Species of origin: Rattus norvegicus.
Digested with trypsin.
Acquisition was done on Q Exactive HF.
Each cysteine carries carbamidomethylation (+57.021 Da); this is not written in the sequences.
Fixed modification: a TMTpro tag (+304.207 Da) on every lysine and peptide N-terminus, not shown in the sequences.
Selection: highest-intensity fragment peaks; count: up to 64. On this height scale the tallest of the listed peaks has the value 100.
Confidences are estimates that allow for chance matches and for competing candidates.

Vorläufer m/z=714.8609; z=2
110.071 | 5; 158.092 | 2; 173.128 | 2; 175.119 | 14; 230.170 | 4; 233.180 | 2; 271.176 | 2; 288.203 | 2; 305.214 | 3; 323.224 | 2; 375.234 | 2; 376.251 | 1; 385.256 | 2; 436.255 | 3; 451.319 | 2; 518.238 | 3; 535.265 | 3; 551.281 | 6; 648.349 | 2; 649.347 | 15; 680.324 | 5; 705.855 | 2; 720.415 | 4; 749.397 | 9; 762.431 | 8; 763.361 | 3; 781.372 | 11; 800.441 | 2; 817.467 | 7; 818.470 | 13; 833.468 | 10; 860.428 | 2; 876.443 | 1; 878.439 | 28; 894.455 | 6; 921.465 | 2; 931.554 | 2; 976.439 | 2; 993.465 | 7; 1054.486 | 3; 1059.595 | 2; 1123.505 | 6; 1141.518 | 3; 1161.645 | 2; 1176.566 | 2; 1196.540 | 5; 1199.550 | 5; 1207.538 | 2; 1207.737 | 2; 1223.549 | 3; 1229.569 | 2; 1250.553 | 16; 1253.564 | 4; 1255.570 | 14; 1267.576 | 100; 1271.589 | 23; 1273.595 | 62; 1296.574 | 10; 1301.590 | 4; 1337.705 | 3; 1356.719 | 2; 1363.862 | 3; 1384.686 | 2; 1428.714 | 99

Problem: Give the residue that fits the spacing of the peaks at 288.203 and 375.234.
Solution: The gap amounts to 87.031; the matching residue is serine (S) at residue mass 87.032.

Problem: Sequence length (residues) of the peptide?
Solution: Residue count: 9.

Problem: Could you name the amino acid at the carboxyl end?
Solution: Arginine (R).

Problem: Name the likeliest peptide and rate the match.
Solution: MDETICSIR
How sure: 99%

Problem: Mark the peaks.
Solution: 158.092 is y1-NH3 | 175.119 is y1 | 271.176 is y2-NH3 | 288.203 is y2 | 305.214 is whole tag | 375.234 is y3 | 436.255 is b1 | 518.238 is y4-NH3 | 535.265 is y4 | 551.281 is b2 | 648.349 is y5 | 680.324 is b3 | 705.855 is parent-H2O++ | 749.397 is y6 | 763.361 is b4-H2O | 781.372 is b4 | 860.428 is y7-H2O | 876.443 is b5-H2O | 878.439 is y7 | 894.455 is b5 | 976.439 is y8-NH3 | 993.465 is y8 | 1054.486 is b6 | 1123.505 is b7-H2O | 1141.518 is b7 | 1428.714 is parent
Another precursor seems to contribute: AASDIAM[Oxidation]TELPPTHPIR, charge 3, m/z 714.05; its peaks: 385.256 is y3 | 649.347 is b4 | 720.415 is y6 | 762.431 is b5 | 817.467 is y7 | 833.468 is b6 | 1059.595 is y9